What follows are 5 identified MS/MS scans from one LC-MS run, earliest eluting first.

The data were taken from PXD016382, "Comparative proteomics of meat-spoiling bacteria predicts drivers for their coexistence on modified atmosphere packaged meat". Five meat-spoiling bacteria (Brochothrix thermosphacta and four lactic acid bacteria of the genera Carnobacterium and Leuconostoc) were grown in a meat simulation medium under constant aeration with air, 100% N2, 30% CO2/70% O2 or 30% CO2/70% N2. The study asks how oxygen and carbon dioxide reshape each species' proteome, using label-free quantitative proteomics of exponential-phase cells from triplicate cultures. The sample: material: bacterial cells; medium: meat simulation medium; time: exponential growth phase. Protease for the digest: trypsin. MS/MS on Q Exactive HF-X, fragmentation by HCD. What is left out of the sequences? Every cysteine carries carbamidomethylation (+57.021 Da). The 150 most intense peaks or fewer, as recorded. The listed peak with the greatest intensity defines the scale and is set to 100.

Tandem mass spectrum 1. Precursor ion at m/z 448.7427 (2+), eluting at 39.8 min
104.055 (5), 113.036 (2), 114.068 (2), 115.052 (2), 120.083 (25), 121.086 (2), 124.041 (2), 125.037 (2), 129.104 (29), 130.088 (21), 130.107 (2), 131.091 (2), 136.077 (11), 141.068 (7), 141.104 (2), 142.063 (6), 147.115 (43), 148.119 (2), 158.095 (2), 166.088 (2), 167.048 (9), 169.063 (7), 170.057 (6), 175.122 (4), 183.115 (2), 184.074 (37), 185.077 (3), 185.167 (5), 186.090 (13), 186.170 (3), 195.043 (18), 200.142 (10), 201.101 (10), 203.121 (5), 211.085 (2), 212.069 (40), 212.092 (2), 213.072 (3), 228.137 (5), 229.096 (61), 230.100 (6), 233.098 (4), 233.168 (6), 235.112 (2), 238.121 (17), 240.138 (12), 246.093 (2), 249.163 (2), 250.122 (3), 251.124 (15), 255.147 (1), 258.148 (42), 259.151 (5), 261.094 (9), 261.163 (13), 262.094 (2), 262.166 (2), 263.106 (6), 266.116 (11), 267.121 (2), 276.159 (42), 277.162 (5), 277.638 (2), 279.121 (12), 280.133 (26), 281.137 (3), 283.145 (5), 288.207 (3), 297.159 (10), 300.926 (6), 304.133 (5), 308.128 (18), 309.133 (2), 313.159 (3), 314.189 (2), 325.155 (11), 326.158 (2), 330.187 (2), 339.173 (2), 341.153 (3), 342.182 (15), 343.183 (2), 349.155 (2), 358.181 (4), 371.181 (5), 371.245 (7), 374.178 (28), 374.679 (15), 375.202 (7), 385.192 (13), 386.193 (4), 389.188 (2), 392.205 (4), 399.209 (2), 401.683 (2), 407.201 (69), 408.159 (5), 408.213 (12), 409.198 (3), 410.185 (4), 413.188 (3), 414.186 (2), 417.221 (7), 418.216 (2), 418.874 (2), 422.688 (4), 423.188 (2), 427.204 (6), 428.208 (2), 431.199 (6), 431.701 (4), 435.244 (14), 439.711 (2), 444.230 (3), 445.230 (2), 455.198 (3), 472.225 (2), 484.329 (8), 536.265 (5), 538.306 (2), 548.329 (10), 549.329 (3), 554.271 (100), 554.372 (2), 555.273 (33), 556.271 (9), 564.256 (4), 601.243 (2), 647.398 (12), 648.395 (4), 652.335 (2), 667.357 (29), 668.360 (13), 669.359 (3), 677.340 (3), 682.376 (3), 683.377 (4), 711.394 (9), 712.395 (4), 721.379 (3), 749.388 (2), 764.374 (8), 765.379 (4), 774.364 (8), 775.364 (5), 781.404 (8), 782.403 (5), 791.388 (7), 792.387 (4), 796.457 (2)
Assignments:
immonium M: 104.06
immonium Y: 136.08
a2: 158.10
b2-NH3: 169.06
y1: 175.12
b2: 186.09
y2: 288.21
b3: 349.16
y3-CH4SO: 371.25
y3-NH3: 418.22
y3: 435.24
b4-H2O: 444.23
b4-H2O 13C: 445.23
y4-CH4SO: 484.33
y4: 548.33
y4 13C: 549.33
y5-CH4SO: 647.40
y5-CH4SO 13C: 648.40
y5: 711.39
y5 13C: 712.40
Proposed peptide: ANYIM(ox)LR
Confidence: 90%
Also possible: n/a
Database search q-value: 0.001
Protein: Protein translocase subunit SecA (secA, A0AAW9JZ44)
Likely co-fragmented peptide: NNIFMEK, charge 2, m/z 448.23; its peaks: y1 147.12, b2 229.10, y2 276.16, b3 342.18, y3 407.20, y4 554.27, y5 667.36, y6 781.40

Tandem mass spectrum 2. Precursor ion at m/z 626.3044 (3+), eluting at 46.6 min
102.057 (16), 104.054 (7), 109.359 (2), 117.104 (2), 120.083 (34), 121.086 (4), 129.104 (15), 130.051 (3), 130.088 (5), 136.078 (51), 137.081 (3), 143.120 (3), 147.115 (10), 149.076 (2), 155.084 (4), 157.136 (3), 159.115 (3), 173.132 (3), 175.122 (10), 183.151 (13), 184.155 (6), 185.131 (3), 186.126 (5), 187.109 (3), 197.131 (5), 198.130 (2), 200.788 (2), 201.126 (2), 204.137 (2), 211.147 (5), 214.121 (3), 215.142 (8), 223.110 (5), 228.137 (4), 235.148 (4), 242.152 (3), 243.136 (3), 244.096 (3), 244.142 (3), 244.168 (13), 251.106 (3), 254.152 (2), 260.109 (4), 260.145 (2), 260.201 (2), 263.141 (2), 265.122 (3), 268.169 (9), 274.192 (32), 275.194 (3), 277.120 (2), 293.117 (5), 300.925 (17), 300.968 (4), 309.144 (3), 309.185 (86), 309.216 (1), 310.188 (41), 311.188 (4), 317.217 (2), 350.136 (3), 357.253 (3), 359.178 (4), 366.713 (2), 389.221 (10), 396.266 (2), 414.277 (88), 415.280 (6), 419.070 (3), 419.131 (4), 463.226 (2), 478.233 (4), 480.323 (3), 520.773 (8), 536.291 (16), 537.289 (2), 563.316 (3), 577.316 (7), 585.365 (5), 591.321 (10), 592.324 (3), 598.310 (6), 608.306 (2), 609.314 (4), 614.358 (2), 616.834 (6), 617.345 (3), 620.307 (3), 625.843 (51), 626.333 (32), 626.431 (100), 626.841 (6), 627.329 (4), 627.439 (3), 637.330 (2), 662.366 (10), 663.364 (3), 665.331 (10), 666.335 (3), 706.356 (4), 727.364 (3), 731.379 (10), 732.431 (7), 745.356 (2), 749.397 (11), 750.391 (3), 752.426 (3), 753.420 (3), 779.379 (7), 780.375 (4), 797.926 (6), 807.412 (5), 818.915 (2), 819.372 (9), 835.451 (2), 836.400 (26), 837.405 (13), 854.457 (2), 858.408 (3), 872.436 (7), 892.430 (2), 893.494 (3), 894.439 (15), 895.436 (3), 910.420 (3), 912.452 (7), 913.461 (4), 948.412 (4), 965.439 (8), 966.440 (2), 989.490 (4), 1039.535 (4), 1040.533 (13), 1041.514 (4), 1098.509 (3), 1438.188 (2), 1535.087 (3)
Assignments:
immonium E: 102.06
immonium F: 120.08
immonium F 13C: 121.09
immonium Y: 136.08
immonium Y 13C: 137.08
y1: 175.12
b2-H2O: 198.13
y2: 274.19
y2 13C: 275.19
y3: 389.22
int SDFI: 463.23
b4: 478.23
y4: 536.29
y4 13C: 537.29
b5: 591.32
b5 13C: 592.32
precursor-H2O+++: 620.31
b6: 662.37
b6 13C: 663.36
y5: 665.33
y5 13C: 666.34
b7-H2O: 731.38
b7: 749.40
y6: 779.38
y7-NH3: 819.37
y7: 836.40
y7 13C: 837.41
b8-H2O: 894.44
b8-H2O 13C: 895.44
b8: 912.45
b8 13C: 913.46
y8-NH3: 948.41
y8: 965.44
y8 13C: 966.44
b9: 1041.51
b10: 1098.51
Proposed peptide: KSDFIASYEGNEFDVR
Confidence: 99%
Also possible: n/a
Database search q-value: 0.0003
Protein: Thiol reductant ABC exporter subunit CydC (cydC, A0AAW9JLA8)

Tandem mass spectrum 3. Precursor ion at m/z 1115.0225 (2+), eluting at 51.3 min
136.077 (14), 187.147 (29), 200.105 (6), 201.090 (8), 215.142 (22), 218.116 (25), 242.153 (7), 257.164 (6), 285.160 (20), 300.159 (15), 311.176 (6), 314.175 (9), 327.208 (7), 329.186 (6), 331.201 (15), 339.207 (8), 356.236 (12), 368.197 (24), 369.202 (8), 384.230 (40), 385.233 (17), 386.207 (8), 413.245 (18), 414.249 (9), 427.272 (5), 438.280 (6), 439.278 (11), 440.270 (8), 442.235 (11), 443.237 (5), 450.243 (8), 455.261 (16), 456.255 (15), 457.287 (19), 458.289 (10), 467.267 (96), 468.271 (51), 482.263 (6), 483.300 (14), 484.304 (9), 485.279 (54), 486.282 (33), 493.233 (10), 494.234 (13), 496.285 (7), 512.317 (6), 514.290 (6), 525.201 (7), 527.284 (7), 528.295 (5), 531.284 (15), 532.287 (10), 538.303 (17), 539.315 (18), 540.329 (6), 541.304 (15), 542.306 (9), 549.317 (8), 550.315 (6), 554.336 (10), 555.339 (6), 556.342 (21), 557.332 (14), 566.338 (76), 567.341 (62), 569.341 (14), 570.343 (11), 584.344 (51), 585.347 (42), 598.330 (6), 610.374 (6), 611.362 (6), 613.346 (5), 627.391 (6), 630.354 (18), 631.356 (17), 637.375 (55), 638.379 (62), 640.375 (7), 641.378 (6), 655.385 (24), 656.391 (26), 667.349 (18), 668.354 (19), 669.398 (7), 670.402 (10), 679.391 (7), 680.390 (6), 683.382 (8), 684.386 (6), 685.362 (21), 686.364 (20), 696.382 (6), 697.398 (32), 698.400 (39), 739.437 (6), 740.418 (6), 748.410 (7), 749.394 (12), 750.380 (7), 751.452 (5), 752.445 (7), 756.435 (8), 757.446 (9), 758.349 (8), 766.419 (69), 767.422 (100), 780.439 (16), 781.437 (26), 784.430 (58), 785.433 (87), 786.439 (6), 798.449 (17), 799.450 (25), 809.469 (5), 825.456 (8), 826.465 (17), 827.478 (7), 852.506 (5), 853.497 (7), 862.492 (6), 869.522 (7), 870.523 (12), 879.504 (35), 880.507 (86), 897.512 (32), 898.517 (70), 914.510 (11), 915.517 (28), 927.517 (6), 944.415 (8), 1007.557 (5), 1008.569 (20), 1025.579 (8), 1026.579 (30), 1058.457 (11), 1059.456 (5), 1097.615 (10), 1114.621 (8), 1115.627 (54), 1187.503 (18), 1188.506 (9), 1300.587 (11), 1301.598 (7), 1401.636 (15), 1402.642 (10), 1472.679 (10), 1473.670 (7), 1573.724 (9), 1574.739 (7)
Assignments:
immonium Y: 136.08
a2: 187.15
b2: 215.14
b4: 493.23
y4: 494.23
y6: 758.35
y8: 944.42
y9: 1058.46
y9 13C: 1059.46
y10: 1187.50
y10 13C: 1188.51
y11: 1300.59
y11 13C: 1301.60
y12: 1401.64
y12 13C: 1402.64
y13: 1472.68
y13 13C: 1473.67
y14: 1573.72
y14 13C: 1574.74
Proposed peptide: TIYDYTATLENGETYSMEK
Confidence: 90%
Also possible: n/a
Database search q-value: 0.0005
Protein: Glutathione peroxidase (RAK27_12795, A0AAW9JW64)

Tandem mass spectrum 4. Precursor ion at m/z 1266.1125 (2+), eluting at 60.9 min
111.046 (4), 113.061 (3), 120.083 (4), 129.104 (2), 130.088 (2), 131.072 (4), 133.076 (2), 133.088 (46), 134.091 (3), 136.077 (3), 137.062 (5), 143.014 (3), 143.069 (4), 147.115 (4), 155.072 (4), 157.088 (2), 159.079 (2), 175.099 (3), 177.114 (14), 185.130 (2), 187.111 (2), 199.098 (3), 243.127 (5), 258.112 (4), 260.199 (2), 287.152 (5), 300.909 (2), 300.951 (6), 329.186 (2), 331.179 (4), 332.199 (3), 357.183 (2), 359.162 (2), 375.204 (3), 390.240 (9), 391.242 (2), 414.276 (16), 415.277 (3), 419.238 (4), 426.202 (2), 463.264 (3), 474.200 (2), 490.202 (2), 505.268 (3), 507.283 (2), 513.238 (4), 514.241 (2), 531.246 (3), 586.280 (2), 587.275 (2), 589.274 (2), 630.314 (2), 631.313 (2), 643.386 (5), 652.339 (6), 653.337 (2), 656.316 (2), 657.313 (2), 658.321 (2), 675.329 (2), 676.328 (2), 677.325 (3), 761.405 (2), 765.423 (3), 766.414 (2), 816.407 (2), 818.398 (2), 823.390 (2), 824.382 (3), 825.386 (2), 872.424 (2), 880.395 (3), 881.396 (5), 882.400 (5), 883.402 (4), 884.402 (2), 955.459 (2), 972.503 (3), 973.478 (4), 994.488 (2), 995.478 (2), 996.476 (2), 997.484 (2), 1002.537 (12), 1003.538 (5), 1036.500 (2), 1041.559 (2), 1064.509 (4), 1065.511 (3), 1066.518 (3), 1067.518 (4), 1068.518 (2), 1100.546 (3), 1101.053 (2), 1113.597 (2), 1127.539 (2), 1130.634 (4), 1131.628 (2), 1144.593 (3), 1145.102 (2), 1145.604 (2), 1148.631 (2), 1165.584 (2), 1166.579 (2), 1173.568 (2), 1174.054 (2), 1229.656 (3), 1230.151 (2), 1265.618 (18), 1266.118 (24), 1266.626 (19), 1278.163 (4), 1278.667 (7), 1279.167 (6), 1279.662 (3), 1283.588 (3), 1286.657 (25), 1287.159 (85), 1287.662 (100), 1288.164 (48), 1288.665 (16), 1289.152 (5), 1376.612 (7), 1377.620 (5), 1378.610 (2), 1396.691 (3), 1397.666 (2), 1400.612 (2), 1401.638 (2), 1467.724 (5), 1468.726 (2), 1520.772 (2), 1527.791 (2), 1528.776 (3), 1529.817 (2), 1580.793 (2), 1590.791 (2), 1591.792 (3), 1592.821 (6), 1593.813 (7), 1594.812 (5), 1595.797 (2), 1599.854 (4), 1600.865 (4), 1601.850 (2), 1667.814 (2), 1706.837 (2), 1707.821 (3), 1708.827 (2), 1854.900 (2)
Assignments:
immonium F: 120.08
y1-H2O: 129.10
y1-NH3: 130.09
immonium Y: 136.08
y1: 147.12
b3: 258.11
y2: 260.20
a4: 329.19
b4: 357.18
b5-H2O: 426.20
y8-NH3: 1036.50
b11: 1064.51
b11 13C: 1065.51
b11 13C2: 1066.52
precursor++: 1266.12
precursor++ 13C: 1266.63
y10: 1283.59
y11: 1396.69
y12: 1467.72
y12 13C: 1468.73
y13: 1580.79
y14: 1667.81
Proposed peptide: AADVSFDSASLALDDEYSWEVIK
Confidence: 90%
Also possible: n/a
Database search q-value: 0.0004
Protein: Arginine--tRNA ligase (argS, A0AAW9K761)

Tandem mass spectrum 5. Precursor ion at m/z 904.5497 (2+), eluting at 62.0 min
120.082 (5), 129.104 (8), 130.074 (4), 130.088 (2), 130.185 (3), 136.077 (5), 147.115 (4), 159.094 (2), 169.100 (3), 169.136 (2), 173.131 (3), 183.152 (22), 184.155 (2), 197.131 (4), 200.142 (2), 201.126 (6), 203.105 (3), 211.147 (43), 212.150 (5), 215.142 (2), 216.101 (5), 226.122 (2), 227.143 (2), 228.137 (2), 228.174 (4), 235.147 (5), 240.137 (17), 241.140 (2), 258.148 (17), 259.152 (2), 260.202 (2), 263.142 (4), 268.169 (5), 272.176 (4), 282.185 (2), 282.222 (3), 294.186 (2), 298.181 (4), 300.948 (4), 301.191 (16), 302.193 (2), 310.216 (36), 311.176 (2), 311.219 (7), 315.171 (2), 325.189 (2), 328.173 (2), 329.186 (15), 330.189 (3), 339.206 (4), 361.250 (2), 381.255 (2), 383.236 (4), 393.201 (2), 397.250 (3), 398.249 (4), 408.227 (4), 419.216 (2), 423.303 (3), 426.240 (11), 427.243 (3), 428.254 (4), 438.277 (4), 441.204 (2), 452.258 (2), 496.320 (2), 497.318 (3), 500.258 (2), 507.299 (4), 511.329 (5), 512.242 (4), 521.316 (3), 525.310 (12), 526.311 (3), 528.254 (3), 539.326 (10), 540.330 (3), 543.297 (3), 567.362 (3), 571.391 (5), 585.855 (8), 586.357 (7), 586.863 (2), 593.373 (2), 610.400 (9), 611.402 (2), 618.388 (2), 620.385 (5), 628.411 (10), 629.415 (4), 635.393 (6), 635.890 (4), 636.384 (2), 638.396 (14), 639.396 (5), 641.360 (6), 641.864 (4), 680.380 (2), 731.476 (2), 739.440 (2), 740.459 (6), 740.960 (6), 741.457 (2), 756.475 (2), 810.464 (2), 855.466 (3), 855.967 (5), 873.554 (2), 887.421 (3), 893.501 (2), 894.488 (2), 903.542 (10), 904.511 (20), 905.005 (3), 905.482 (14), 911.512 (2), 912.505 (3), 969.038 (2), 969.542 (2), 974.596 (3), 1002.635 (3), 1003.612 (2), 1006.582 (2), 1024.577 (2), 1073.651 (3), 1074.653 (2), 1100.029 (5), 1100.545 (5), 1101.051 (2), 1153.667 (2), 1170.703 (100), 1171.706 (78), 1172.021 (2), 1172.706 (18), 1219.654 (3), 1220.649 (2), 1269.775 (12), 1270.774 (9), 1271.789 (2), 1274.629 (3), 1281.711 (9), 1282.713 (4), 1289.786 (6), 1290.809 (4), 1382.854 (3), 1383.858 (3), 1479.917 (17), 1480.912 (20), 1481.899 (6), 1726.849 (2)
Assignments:
immonium F: 120.08
y1-H2O: 129.10
y1-NH3: 130.09
y1: 147.12
int AP: 169.10
int VP-CO: 169.14
a2: 173.13
int PI-CO: 183.15
int PI-CO 13C: 184.16
int VP: 197.13
b2: 201.13
int PI: 211.15
int PI 13C: 212.15
int LT: 215.14
int SGA: 216.10
int GAP: 226.12
b3-H2O: 240.14
b3-H2O 13C: 241.14
b3: 258.15
b3 13C: 259.15
y2: 260.20
int VPA: 268.17
int API: 282.19
a4: 301.19
a4 13C: 302.19
int PIV: 310.22
b4-H2O: 311.18
int PIV 13C: 311.22
b4: 329.19
b4 13C: 330.19
int GAPI: 339.21
y3: 361.25
int APIV: 381.26
b5-H2O: 408.23
b5: 426.24
b5 13C: 427.24
a6: 511.33
b6-H2O: 521.32
b6: 539.33
b6 13C: 540.33
int PAVFQ: 543.30
y5: 571.39
y11++: 585.86
y11++ 13C: 586.36
y11++ 13C2: 586.86
y6-H2O: 610.40
y6-H2O 13C: 611.40
b7-H2O: 620.39
y6: 628.41
y6 13C: 629.42
y12++: 635.39
y12++ 13C: 635.89
b7: 638.40
b7 13C: 639.40
y7-NH3: 739.44
y14++: 740.46
y14++ 13C: 740.96
y14++ 13C2: 741.46
y7: 756.48
y10: 1073.65
y10 13C: 1074.65
y11-NH3: 1153.67
y11: 1170.70
y11 13C: 1171.71
y11 13C2: 1172.71
y12: 1269.78
y12 13C: 1270.77
y13: 1382.85
y13 13C: 1383.86
y14: 1479.92
y14 13C: 1480.91
Proposed peptide: LSGAPIVPAVFQGPLTIK
Confidence: 99%
Also possible: n/a
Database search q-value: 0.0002
Protein: 1-acyl-sn-glycerol-3-phosphate acyltransferase (RAK27_05735, A0AAW9JXD2)